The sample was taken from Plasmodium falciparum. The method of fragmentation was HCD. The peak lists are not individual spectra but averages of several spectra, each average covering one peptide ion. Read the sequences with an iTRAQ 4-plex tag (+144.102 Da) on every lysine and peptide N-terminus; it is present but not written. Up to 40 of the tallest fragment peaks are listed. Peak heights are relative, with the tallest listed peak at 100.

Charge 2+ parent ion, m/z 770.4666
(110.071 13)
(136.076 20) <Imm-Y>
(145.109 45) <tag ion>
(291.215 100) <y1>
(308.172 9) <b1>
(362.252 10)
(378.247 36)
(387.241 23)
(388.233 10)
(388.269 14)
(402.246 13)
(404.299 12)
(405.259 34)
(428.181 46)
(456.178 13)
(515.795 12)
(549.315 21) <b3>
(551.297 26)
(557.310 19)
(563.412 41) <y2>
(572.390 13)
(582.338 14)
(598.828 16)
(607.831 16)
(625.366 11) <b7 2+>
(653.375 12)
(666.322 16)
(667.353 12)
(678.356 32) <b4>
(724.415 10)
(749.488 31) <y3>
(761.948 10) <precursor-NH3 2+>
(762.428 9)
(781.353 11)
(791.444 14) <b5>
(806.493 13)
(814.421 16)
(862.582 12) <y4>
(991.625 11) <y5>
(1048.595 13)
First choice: YIQEIWKK (confidence 99%)
Modified residues: only the fixed ones
Elemental formula: C66[13C]9H118N15[15N]3O16
Calculated mass: 1538.9186 Da
Explained intensity: 44%
Cleavages seen: 6 of 7